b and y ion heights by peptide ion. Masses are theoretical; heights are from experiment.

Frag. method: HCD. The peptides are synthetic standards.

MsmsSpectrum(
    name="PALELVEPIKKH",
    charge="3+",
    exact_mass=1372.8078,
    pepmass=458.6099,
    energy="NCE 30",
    mz_values=[156.077, 169.097, 282.181, 284.172, 311.705, 411.224, 425.761, 482.303, 524.308, 546.824, 603.366, 622.404, 638.885, 751.446, 752.419, 850.515, 963.599],
    intensity_values=[66, 47, 19, 12, 71, 56, 5, 11, 100, 15, 23, 86, 24, 19, 17, 14, 3],
    ion=["y1", "b2", "b3", "y2", "y5++", "b4", "y7++", "y8++", "b5", "y9++", "y10++", "y5", "y11++", "y6", "b7", "y7", "y8"]
)

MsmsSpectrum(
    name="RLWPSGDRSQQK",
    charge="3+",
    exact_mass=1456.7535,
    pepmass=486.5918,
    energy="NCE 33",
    mz_values=[147.113, 228.640, 270.192, 275.171, 277.166, 323.685, 456.272, 484.757, 490.262, 501.752, 528.273, 592.302, 594.791, 640.357, 656.331, 697.378, 761.390, 812.405, 818.411, 905.444, 1002.496],
    intensity_values=[42, 15, 21, 5, 3, 13, 100, 15, 4, 14, 18, 93, 4, 4, 70, 3, 5, 16, 15, 12, 16],
    ion=["y1", "b3++", "b2", "y2", "b4++", "y5++", "b3", "b8++", "y4", "y9++", "b9++", "b10++", "y10++", "b5", "b11++", "b6", "y6", "b7", "y7", "y8", "y9"]
)

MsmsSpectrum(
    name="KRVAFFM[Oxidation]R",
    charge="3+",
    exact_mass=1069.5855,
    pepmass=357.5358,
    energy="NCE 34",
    mz_values=[175.119, 192.640, 228.158, 235.115, 285.203, 301.692, 308.649, 322.154, 384.272, 455.309, 469.223, 471.753, 602.377, 616.291],
    intensity_values=[100, 7, 11, 14, 18, 11, 7, 79, 7, 36, 96, 11, 21, 18],
    ion=["y1", "b3++", "b4++", "y3++", "b2", "b5++", "y4++", "y2", "b3", "b4", "y3", "y7++", "b5", "y4"]
)

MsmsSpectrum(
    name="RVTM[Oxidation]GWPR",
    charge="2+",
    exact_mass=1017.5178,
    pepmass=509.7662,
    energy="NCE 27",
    mz_values=[175.119, 256.177, 272.172, 357.224, 374.184, 422.710, 458.251, 504.260, 515.273, 561.281, 747.361, 763.356, 844.413, 862.424],
    intensity_values=[43, 10, 29, 5, 5, 5, 10, 10, 10, 19, 100, 10, 19, 48],
    ion=["y1", "b2", "y2", "b3", "b6++", "b7++", "y3", "b4", "y4", "b5", "b6", "y6", "b7", "y7"]
)

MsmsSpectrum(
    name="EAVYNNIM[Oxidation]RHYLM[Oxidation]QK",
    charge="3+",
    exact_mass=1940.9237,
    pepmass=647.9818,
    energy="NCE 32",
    mz_values=[147.113, 201.087, 275.171, 300.155, 422.207, 496.261, 535.291, 569.778, 626.320, 683.342, 698.354, 740.363, 821.895, 835.413, 871.429, 898.416, 906.948],
    intensity_values=[18, 63, 10, 14, 10, 12, 8, 4, 10, 27, 10, 59, 100, 4, 37, 4, 6],
    ion=["y1", "b2", "y2", "b3", "y3", "y7++", "y4", "y8++", "y9++", "y10++", "y5", "y11++", "y12++", "y6", "y13++", "b14++", "y14++"]
)

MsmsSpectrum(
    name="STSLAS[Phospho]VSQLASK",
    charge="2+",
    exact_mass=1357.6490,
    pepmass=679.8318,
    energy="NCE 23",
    mz_values=[147.113, 189.087, 234.145, 276.119, 305.182, 389.203, 418.266, 460.240, 585.792, 899.423, 970.461, 1054.482, 1083.545, 1125.519, 1170.577],
    intensity_values=[43, 15, 35, 14, 30, 20, 9, 36, 48, 100, 87, 10, 13, 11, 21],
    ion=["y1", "b2", "y2", "b3", "y3", "b4", "y4", "b5", "y11++", "y8", "y9", "b10", "y10", "b11", "y11"]
)

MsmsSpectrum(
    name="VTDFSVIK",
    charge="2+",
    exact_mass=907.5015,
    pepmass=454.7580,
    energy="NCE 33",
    mz_values=[147.113, 201.123, 260.197, 359.265, 446.297, 550.251, 593.366, 708.393, 809.440],
    intensity_values=[28, 28, 56, 16, 27, 13, 52, 82, 100],
    ion=["y1", "b2", "y2", "y3", "y4", "b5", "y5", "y6", "y7"]
)